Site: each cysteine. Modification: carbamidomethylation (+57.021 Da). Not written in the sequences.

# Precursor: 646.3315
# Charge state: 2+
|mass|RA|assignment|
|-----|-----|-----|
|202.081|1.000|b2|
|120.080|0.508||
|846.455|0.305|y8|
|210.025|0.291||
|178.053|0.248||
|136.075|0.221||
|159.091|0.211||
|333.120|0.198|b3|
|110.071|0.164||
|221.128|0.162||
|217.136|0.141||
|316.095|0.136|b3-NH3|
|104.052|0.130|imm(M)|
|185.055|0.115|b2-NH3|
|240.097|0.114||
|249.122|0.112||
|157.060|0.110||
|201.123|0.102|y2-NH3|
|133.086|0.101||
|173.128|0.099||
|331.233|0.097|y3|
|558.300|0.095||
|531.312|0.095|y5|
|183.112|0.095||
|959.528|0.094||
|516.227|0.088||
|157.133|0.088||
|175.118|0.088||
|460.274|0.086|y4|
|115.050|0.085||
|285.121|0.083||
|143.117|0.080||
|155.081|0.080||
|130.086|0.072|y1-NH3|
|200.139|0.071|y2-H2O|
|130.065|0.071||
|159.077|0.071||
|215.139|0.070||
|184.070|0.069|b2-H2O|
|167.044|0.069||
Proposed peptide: SNMISDLAELAK [99%]
Elemental formula: C54H94N14O20S
Share of listed intensity explained: 40%
Species: Mus musculus
Observed mass: 1290.648 Da
Residues whose order the peaks leave open: S1-N2, S5-L7, L10-K12

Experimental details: The sample was sourced from Mus musculus. Sample conditions: strain: C57BL/6J; material: testis; time: 8 weeks of age; extract: calmodulin immunoprecipitation eluate. Proteins were proteolysed with trypsin. The measurements were made on Q Exactive HF. Processing: isotope clusters collapsed and converted to charge 1; other peaks left as measured.